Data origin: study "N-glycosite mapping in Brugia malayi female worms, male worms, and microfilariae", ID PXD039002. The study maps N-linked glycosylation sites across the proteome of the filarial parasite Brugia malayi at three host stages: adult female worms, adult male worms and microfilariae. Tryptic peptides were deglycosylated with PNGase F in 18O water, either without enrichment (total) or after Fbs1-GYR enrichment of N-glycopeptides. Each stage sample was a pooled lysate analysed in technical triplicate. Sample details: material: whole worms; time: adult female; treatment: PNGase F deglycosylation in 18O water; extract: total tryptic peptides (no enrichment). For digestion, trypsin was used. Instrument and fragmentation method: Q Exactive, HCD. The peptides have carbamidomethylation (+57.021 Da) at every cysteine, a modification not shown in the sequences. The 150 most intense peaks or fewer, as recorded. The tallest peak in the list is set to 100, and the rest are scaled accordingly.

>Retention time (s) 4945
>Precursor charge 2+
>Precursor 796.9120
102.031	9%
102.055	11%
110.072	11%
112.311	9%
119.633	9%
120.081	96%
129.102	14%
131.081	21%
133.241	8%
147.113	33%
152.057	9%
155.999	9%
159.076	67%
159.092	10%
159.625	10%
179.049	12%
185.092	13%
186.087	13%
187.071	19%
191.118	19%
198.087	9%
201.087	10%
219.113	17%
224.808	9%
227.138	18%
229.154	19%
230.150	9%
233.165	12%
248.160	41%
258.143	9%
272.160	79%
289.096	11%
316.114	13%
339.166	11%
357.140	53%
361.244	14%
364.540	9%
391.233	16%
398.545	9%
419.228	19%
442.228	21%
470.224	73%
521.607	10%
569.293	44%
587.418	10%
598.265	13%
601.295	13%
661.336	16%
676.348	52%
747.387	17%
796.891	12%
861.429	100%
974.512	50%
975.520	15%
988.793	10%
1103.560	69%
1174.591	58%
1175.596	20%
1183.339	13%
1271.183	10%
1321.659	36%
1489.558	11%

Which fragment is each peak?
147.113,y1
248.160,y2
361.244,y3
676.348,y6
747.387,y7
861.429,y8
1103.560,y10
1174.591,y11
1321.659,y12
661.336,y12^2
159.076,b2
272.160,b3
419.228,b4
129.102,y1-H2O
230.150,y2-H2O
601.295,b6-H2O
131.081,a2
391.233,a4
186.087,int. NA
187.071,int. GE
191.118,int. FA-CO
201.087,int. AE
219.113,int. FA
316.114,int. GEE
102.055,Imm-E
120.081,Imm-F
1175.596,y11+i

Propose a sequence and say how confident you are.
SALFAEINAGEEITK
Reliability: confident, 99%

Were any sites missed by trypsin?
There are none.

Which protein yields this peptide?
CAP protein (Bm1_01905, A8NGC6), residues 859 to 873 (shared; other genes: 1).

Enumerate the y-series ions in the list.
y1, y2, y3, y6, y7, y8, y10, y11 and y12.

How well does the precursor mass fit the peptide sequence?
m/z (calc) = 796.9120; error = +0.1 ppm.